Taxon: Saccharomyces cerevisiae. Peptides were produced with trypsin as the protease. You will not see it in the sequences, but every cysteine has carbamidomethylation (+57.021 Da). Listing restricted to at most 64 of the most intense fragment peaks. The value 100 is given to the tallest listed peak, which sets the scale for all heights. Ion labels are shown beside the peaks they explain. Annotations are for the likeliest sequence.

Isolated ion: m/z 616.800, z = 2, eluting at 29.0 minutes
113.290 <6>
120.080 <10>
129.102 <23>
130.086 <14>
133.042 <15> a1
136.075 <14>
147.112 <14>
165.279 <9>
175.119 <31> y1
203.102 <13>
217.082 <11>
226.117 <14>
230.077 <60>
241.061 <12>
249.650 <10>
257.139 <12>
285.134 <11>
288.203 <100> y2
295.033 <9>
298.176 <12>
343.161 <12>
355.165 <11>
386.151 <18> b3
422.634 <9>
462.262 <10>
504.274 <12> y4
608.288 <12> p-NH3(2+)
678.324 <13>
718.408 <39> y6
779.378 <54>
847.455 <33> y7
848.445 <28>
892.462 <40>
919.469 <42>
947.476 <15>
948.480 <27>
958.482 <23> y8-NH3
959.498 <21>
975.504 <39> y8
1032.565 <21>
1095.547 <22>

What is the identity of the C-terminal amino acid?
Arginine (R).

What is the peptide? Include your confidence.
CPQETLTDLR
Assignment confidence: 0.99

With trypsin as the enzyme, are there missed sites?
No missed sites.

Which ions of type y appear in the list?
y1, y2, y4, y6, y7 and y8.

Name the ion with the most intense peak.
m/z 288.203 is identified as y2, representing the last 2 residues (LR), charge 1+.